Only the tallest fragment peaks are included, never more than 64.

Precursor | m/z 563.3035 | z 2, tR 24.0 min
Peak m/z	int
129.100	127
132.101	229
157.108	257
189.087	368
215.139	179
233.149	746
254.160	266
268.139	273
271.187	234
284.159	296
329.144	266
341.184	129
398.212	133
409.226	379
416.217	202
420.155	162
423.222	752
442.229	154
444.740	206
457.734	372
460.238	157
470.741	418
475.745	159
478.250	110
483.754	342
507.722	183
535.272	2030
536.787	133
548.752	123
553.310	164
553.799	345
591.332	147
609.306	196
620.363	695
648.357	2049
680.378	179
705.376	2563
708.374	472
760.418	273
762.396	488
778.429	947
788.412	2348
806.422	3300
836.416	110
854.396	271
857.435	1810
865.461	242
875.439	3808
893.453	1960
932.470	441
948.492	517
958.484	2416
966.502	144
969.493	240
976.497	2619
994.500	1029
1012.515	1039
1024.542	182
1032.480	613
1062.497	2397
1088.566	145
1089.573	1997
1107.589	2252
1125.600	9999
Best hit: RPGSHLGTSTL [confident, 99%]
PTMs: none; Error: -1.2 ppm; Matched intensity: 63%; Organism: Homo sapiens; Observed mass: 1124.592 Da
Peak identities: p+ 1125.600, b9-H2O+ 875.439, b8+ 806.422, b10-H2O+ 976.497, b7+ 705.376, b8-H2O+ 788.412, b6+ 648.357, b5+ 535.272, b9+ 893.453, b10+ 994.500, a8+ 778.429, y2+ 233.149, a6+ 620.363, TS internal 189.087, b5++ 268.139, b2+ 254.160, a9+ 865.461, y10+ 969.493, y1+ 132.101, y2-H2O+ 215.139, y5-H2O+ 460.238, y6+ 591.332, a10+ 966.502, b4+ 398.212, y5+ 478.250

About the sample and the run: Species of origin: Homo sapiens. Cryomilled cell lysis, HLA-I immunoaffinity purification with W6/32, acid elution, RP-HPLC fractionation pooled into 9 pools, iRT peptides spiked; DDA LC-MS/MS on Q Exactive Plus. Recorded for this sample: strain: C1R.B*07:02; material: B-lymphoblastoid cells; genotype: transfected with HLA-B*07:02; treatment: uninfected; extract: HLA class I peptides immunopurified with W6/32 antibody; fraction: pool 2. The peptides under study were measured in the absence of a protease digestion step.